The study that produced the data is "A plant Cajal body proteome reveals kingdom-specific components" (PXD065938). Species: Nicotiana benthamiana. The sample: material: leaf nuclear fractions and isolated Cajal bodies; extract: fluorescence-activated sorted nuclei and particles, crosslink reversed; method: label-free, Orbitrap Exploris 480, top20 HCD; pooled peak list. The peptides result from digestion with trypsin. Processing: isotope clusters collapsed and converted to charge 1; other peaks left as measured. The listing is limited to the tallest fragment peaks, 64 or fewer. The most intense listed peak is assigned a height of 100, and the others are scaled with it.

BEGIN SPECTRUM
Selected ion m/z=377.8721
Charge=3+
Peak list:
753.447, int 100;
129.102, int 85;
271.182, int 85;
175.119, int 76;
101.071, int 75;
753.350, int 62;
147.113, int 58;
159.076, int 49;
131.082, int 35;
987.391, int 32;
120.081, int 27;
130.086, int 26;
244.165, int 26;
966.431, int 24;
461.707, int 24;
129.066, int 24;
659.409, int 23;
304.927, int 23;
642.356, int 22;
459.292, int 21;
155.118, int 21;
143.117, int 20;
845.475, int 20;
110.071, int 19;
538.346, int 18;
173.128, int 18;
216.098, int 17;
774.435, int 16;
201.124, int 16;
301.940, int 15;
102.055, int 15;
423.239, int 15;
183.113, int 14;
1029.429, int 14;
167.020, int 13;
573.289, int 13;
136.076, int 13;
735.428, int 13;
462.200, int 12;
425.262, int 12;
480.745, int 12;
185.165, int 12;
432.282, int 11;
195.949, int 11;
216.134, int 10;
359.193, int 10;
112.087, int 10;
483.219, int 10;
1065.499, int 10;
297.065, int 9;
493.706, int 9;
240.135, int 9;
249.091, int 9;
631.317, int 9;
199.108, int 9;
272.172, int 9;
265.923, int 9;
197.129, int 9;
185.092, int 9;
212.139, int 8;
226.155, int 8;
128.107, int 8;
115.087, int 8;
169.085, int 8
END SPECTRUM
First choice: GASAADSISKPK (99%)
Mods: none
Molecular formula: C47H82N14O18
Calculated mass: 1130.5932 Da
Intensity explained: 29%
Bond coverage: 8 of 11
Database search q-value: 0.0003
Neutral mass: 1130.594 Da
Peak identities: 129.102 y1-18 | 101.071 a2 | 147.113 y1 | 130.086 y1-17 | 244.165 y2 | 129.066 b2 | 659.409 y6 | 459.292 y4 | 845.475 y8 | 216.098 b3 | 774.435 y7 | 423.239 y8^2 | 226.155 y2-18